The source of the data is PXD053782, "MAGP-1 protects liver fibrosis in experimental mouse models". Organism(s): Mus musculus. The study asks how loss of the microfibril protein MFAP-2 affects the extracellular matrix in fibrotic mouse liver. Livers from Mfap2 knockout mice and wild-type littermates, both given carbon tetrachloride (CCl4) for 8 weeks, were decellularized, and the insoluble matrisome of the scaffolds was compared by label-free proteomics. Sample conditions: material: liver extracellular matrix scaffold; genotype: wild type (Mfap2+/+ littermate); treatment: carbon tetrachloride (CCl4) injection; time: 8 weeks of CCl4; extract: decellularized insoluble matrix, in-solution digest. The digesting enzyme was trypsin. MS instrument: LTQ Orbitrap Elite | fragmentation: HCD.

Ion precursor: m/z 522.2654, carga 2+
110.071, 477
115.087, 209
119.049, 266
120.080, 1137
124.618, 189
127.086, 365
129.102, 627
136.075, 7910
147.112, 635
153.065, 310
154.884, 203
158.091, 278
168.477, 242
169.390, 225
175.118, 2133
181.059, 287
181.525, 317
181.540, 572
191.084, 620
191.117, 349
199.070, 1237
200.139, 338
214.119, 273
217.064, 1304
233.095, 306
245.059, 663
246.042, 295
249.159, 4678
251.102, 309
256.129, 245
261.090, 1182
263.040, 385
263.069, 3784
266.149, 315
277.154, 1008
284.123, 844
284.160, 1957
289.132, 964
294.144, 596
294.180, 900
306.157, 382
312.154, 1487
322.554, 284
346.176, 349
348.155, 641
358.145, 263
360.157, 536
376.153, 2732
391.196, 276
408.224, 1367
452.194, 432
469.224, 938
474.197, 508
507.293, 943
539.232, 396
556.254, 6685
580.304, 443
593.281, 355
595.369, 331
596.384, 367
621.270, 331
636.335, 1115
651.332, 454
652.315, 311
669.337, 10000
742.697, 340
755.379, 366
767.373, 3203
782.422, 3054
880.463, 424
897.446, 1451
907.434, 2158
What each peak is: 147.112 (y1); 294.180 (y2); 408.224 (y3); 507.293 (y4); 636.335 (y5); 767.373 (y6); 880.463 (y7); 277.154 (b2); 129.102 (y1-H2O); 391.196 (y3-NH3); 249.159 (a2); 360.157 (internal MEV); 474.197 (internal MEVN); 120.080 (imm. F); 136.075 (imm. Y)
Putative IDs:
1) YLMEVNFK - 0.99
Theoretical neutral mass: 1042.5158 Da
Backbone bonds with an ion: 7 of 7
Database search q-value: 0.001
Probable co-eluting peptide: M[+15.9949]DILSYMR, 2+, precursor 522.75. Ions: 175.118 (y1); 263.069 (b2); 306.157 (y2); 376.153 (b3); 469.224 (y3); 556.254 (y4); 669.337 (y5); 782.422 (y6); 897.446 (y7)